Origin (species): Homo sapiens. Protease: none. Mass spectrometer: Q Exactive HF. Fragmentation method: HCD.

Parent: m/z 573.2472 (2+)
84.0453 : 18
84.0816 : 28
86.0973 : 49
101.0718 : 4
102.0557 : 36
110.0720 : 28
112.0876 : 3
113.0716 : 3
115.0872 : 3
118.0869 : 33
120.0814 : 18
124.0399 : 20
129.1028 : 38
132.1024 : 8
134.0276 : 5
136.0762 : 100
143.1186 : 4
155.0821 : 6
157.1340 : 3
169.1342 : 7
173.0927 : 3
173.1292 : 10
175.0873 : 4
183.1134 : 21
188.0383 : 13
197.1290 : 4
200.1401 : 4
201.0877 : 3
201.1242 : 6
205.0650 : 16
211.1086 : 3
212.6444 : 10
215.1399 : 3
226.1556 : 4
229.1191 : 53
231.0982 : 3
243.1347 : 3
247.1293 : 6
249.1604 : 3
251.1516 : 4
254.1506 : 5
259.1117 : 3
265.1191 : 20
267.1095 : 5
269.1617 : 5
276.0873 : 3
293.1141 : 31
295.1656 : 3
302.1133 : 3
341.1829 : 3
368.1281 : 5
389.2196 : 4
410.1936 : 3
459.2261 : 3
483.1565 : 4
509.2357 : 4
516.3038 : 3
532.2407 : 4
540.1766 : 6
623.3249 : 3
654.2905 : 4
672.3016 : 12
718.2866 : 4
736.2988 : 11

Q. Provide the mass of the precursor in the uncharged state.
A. Take the m/z, subtract 1.00728, multiply what remains by 2, and you get 1144.480 Da.

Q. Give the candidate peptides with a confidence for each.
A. GM(ox)YDGPVYEV
Reliability: 0.99

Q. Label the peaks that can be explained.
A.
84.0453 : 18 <immonium E-H2O>
84.0816 : 28 <unassigned>
86.0973 : 49 <unassigned>
101.0718 : 4 <unassigned>
102.0557 : 36 <immonium E>
110.0720 : 28 <unassigned>
112.0876 : 3 <unassigned>
113.0716 : 3 <unassigned>
115.0872 : 3 <unassigned>
118.0869 : 33 <y1>
120.0814 : 18 <unassigned>
124.0399 : 20 <unassigned>
129.1028 : 38 <unassigned>
132.1024 : 8 <unassigned>
134.0276 : 5 <unassigned>
136.0762 : 100 <immonium Y>
143.1186 : 4 <unassigned>
155.0821 : 6 <unassigned>
157.1340 : 3 <unassigned>
169.1342 : 7 <unassigned>
173.0927 : 3 <unassigned>
173.1292 : 10 <unassigned>
175.0873 : 4 <unassigned>
183.1134 : 21 <unassigned>
188.0383 : 13 <unassigned>
197.1290 : 4 <unassigned>
200.1401 : 4 <unassigned>
201.0877 : 3 <unassigned>
201.1242 : 6 <unassigned>
205.0650 : 16 <b2>
211.1086 : 3 <unassigned>
212.6444 : 10 <unassigned>
215.1399 : 3 <unassigned>
226.1556 : 4 <unassigned>
229.1191 : 53 <y2-H2O>
231.0982 : 3 <unassigned>
243.1347 : 3 <unassigned>
247.1293 : 6 <y2>
249.1604 : 3 <unassigned>
251.1516 : 4 <unassigned>
254.1506 : 5 <GPV internal>
259.1117 : 3 <unassigned>
265.1191 : 20 <unassigned>
267.1095 : 5 <unassigned>
269.1617 : 5 <unassigned>
276.0873 : 3 <unassigned>
293.1141 : 31 <unassigned>
295.1656 : 3 <unassigned>
302.1133 : 3 <unassigned>
341.1829 : 3 <unassigned>
368.1281 : 5 <b3>
389.2196 : 4 <unassigned>
410.1936 : 3 <y3>
459.2261 : 3 <unassigned>
483.1565 : 4 <b4>
509.2357 : 4 <unassigned>
516.3038 : 3 <unassigned>
532.2407 : 4 <unassigned>
540.1766 : 6 <b5>
623.3249 : 3 <unassigned>
654.2905 : 4 <unassigned>
672.3016 : 12 <b7-CH4SO>
718.2866 : 4 <b7-H2O>
736.2988 : 11 <b7>

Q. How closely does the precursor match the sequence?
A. The calculated m/z is 573.2446, so the error is +4.5 ppm.

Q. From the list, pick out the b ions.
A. b2, b3, b4, b5 and b7.

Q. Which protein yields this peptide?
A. Dihydropyrimidinase-related protein 1 (CRMP1, Q14194), residues 497 to 506.